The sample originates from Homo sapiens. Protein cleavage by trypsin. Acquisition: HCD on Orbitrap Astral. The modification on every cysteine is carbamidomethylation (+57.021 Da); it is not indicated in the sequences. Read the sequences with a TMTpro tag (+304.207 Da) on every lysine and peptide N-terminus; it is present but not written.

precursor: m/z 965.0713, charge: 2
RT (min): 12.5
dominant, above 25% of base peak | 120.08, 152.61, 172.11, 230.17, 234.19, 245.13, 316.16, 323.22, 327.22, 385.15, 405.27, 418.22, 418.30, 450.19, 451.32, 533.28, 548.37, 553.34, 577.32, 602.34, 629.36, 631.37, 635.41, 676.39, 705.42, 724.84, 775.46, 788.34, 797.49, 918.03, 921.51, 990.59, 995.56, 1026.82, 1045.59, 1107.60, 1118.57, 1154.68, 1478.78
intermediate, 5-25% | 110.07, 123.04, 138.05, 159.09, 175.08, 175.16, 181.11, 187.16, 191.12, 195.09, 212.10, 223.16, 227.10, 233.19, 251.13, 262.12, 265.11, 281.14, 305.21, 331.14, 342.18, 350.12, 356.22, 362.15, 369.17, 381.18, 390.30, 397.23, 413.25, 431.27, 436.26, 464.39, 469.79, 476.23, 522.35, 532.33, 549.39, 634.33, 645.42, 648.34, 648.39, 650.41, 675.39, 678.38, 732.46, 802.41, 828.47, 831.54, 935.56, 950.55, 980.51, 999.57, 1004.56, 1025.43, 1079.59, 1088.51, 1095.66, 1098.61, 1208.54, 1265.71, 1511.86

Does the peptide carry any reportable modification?
No, there is none to report.

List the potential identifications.
QSGVVPFIFQAK [99%]

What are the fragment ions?
F immonium 120.08, cleaved tag 305.21, a1 405.27, y1 451.32, y2 522.35, b3 577.32, y3 650.41, b4 676.39, y10++ 705.42, b5 775.46, y4 797.49, y7 1154.68